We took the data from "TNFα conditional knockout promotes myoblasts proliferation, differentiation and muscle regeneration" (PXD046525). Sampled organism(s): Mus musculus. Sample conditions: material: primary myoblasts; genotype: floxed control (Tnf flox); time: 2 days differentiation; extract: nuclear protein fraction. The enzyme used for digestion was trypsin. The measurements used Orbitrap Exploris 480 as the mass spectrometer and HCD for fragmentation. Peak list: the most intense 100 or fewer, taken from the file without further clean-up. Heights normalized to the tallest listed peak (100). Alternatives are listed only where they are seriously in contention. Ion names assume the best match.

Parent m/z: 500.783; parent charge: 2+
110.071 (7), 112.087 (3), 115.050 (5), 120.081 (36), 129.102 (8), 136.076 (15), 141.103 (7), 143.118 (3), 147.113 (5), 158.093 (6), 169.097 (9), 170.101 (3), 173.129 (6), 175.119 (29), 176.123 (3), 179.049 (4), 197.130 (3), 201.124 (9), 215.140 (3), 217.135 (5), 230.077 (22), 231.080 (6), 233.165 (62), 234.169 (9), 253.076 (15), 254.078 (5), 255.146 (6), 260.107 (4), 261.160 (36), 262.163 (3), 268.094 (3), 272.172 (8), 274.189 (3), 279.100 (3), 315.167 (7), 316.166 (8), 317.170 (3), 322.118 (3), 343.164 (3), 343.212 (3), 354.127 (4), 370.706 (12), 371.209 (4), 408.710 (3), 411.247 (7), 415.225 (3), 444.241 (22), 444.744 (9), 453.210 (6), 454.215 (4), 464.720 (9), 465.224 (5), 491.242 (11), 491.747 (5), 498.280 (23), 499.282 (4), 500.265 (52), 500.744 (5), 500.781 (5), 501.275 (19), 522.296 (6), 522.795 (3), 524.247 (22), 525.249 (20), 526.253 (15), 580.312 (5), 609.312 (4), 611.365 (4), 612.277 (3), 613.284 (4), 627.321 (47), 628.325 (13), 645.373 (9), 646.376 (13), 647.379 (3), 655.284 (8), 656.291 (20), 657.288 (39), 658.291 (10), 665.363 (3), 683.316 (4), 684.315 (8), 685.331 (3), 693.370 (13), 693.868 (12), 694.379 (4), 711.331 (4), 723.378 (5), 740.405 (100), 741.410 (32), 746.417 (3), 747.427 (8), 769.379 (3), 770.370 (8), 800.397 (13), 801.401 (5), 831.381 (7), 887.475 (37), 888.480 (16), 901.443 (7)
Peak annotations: 175.119 y1, 274.189 y2, 411.247 y3, 498.280 y4, 627.321 y5, 740.405 y6, 370.706 y6++, 887.475 y7, 444.241 y7++, 261.160 b2, 158.093 y1-NH3, 609.312 y5-H2O, 723.378 y6-NH3, 233.165 a2, 500.781 precursor++, 110.071 Imm-H, 112.087 Imm-R-NH3, 120.081 Imm-F, 176.123 y1 isotope, 234.169 a2 isotope, 262.163 b2 isotope, 371.209 y6++ isotope, 444.744 y7++ isotope, 499.282 y4 isotope, 628.325 y5 isotope, 741.410 y6 isotope, 888.480 y7 isotope
Rank 1: IFLESHVR (99%)
Modified residues: none
Monoisotopic mass: 999.5502 Da
Explained intensity: 47%
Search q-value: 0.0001
Species: Mus musculus
Measured neutral mass: 999.551 Da
Likely co-fragmented peptide: GGDLMAYDR (2+, m/z 499.22): 115.050 b2, 230.077 b3, 343.164 b4, 453.210 y3, 524.247 y4, 655.284 y5